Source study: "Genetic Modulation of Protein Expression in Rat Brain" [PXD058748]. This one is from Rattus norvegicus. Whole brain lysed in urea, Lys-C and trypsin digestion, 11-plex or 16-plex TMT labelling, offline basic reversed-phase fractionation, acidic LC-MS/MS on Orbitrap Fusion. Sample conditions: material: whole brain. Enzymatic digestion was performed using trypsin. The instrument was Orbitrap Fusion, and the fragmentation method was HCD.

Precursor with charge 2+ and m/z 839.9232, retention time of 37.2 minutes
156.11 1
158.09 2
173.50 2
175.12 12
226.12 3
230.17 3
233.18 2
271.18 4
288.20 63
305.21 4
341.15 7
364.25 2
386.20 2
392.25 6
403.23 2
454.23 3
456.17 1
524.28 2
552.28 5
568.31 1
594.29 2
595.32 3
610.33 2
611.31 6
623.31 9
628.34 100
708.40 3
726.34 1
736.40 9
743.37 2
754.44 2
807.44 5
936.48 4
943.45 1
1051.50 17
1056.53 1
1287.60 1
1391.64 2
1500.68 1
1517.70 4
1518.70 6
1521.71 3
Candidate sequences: {"[TMTpro]-SC[Carbamidomethyl]ALAEDPQDLR": "99%"}
Formula: C63[13C]7H116N18[15N]2O25S | Calculated mass: 1677.8317 Da | Precursor error: +0.1 ppm | Matched intensity: 91% | Neutral mass: 1677.832 Da
Explained peaks: 158.09 y1-17; 175.12 y1; 226.12 internal PQ; 271.18 y2-17; 288.20 y2; 305.21 intact tag; 341.15 internal DPQ; 364.25 a1; 386.20 y3-17; 392.25 b1; 403.23 y3; 454.23 internal PQDL; 456.17 internal DPQD; 524.28 a2; 552.28 b2; 595.32 a3; 610.33 y5-18; 611.31 y5-17; 623.31 b3; 628.34 y5; 708.40 a4; 726.34 y6-17; 736.40 b4; 743.37 y6; 807.44 b5; 936.48 b6; 943.45 y8; 1051.50 b7; 1056.53 y9; 1287.60 y11; 1391.64 b10